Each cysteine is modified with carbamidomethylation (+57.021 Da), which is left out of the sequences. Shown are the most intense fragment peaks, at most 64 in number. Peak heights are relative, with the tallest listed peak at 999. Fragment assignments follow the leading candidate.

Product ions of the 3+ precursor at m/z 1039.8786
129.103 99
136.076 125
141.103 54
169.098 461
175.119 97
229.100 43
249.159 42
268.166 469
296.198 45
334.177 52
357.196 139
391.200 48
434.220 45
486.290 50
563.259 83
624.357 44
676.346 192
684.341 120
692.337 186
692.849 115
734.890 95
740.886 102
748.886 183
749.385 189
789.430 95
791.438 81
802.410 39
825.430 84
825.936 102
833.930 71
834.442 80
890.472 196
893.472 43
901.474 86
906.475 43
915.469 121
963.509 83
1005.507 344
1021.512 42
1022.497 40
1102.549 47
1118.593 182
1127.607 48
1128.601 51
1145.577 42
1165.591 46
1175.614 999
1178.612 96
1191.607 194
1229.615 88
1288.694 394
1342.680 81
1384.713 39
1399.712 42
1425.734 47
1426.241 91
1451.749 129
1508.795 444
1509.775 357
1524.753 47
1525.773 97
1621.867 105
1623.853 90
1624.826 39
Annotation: 136.076 imm(Y); 141.103 a2; 169.098 b2; 175.119 y1; 229.100 internal PM; 268.166 b3; 334.177 internal LGY; 357.196 internal PMK; 391.200 internal GYIG; 434.220 y3; 563.259 y4; 624.357 b6; 676.346 y5; 692.337 b13^2+; 748.886 b14^2+; 749.385 b14^2+ isotope; 789.430 y6; 825.430 b16-NH3^2+; 825.936 b16-NH3^2+ isotope; 833.930 b16^2+; 890.472 y7; 906.475 b17-H2O^2+; 915.469 b17^2+; 963.509 b18-NH3^2+; 1005.507 y8; 1118.593 y9; 1175.614 y10; 1288.694 y11; 1425.734 y25^2+; 1426.241 y25^2+ isotope; 1451.749 y12; 1508.795 y13; 1621.867 y14
Assignment: PAVPMKPM[Oxidation]SINSNLLGYIGIDTIIEQMR - 0.95
Modified residues: oxidation on M8; Intensity explained: 71%; Bond coverage: 17 of 27; Protein: Neuronal-specific septin-3 (SEPTIN3, Q9UH03); Protein positions: 25-52; Taxon: Homo sapiens; Observed mass: 3116.614 Da

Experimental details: The sample material stems from Homo sapiens. Enzyme used for proteolysis: trypsin. Method used for fragmentation: HCD.